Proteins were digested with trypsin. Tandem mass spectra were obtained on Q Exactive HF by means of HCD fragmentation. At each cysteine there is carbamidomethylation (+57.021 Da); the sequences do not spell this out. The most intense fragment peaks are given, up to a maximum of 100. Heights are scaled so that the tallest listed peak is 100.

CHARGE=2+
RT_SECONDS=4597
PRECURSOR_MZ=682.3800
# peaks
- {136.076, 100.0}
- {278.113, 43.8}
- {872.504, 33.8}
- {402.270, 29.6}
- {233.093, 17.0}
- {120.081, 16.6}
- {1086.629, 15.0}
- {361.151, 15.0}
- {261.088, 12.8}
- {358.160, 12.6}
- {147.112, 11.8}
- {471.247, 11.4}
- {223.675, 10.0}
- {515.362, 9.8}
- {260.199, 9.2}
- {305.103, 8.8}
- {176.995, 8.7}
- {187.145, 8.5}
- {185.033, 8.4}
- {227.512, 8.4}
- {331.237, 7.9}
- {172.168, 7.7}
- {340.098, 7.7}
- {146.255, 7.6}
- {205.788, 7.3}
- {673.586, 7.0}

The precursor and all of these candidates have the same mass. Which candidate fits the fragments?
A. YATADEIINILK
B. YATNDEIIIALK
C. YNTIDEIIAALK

Chosen: C (YNTIDEIIAALK). How many b and y ions does each candidate match? 2 for A, 3 for B and 8 for C.

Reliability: 99%
What each peak is:
m/z 136.076: imm(Y)
m/z 147.112: y(1)
m/z 260.199: y(2)
m/z 261.088: b(2)-NH3
m/z 278.113: b(2)
m/z 331.237: y(3)
m/z 358.160: int IDE
m/z 361.151: b(3)-H2O
m/z 402.270: y(4)
m/z 471.247: int IDEI
m/z 515.362: y(5)
m/z 872.504: y(8)
m/z 1086.629: y(10)